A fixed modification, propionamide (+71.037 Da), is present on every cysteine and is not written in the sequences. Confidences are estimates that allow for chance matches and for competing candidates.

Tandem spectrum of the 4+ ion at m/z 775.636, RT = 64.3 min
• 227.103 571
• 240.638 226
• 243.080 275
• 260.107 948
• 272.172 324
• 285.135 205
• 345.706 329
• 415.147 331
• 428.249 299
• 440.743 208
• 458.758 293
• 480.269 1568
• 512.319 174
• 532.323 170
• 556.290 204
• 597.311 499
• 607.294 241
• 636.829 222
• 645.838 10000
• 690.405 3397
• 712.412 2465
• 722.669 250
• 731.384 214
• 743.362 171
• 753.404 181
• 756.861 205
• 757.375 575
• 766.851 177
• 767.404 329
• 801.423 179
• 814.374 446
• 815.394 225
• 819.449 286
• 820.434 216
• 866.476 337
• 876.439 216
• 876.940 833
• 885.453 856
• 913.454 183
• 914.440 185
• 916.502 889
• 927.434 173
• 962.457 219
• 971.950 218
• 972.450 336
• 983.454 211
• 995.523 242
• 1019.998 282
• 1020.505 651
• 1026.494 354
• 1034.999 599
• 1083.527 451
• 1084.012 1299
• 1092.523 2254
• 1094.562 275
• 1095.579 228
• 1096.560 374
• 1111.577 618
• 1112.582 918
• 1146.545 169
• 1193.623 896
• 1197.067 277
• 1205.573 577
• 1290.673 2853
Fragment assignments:
ion	m/z
y4(2+)	240.638
y6(2+)	345.706
int(PSDD)	415.147
y8(2+)	458.758
y4	480.269
y6	690.405
y7	819.449
b16-H2O(2+)	876.439
b16-NH3(2+)	876.940
b16(2+)	885.453
y8	916.502
b19-NH3(2+)	1026.494
b19(2+)	1034.999
b20-H2O(2+)	1083.527
b20-NH3(2+)	1084.012
b20(2+)	1092.523
b22-NH3(2+)	1197.067
b22(2+)	1205.573
ID: QLSIDTRPFRPASEGNPSDDPEPLPAHR (probable)
Modifications: none | Formula: C133H207N41O45 | Intensity explained: 34% | Bonds covered: 6 of 27 | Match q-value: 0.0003 | Protein: E3 ubiquitin-protein ligase UBR5 (UBR5, O95071) | Position in protein: 2367-2394 | Species: Homo sapiens | Order not fixed by the main ion series: Q1-N16, P17-D19, P23-L24, P25-R28

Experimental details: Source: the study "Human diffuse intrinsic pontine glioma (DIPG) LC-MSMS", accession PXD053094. The origin of the sample is Homo sapiens. Conditions of this sample: material: anti-Flag immunoprecipitate from whole-cell lysate; extract: Flag affinity pull-down, SDS-PAGE gel bands. The protease here was trypsin. Fragmentation by HCD; spectra measured on Q Exactive HF.